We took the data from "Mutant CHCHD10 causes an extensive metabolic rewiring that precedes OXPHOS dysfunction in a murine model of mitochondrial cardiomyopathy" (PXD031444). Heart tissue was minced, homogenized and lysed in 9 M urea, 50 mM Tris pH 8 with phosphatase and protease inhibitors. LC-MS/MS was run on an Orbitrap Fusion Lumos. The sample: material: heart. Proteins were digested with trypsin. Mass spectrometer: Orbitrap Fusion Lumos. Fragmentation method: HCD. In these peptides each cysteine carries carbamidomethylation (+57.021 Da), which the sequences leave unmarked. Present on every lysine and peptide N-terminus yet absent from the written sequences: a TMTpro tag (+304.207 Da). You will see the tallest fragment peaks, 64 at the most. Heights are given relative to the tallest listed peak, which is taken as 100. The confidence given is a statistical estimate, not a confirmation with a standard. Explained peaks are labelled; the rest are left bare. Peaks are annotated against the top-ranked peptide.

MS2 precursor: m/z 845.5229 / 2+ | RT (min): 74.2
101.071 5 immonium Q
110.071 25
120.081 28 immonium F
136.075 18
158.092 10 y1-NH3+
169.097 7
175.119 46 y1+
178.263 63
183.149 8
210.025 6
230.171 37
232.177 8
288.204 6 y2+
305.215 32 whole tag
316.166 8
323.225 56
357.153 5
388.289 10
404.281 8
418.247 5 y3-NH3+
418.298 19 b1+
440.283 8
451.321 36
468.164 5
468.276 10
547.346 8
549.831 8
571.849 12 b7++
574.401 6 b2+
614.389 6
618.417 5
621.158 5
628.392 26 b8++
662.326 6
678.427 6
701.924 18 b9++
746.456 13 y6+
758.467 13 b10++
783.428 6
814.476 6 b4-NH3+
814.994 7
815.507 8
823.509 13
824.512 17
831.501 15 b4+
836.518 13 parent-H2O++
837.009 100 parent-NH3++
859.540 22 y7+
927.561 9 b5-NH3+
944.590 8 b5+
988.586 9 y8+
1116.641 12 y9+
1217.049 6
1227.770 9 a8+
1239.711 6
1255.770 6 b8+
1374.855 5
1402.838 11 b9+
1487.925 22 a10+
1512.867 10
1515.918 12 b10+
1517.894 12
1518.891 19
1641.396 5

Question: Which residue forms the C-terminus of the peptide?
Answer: Arginine, symbol R.

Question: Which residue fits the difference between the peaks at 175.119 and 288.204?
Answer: The observed gap, 113.085, agrees with the residue mass of leucine or isoleucine (L/I), 113.084.

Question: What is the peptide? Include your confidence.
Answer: LRQELPTLFLR
Certainty: high

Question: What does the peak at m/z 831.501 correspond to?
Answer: Peak m/z 831.501 -> b4+: the first 4 residues (LRQE), charge 1+.

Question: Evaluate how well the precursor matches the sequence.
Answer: Since the calculated m/z is 845.5204, the error works out to +3.0 ppm.

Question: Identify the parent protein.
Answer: Uncharacterized protein (2310061I04Rik, Q3UM69), residues 178 to 188.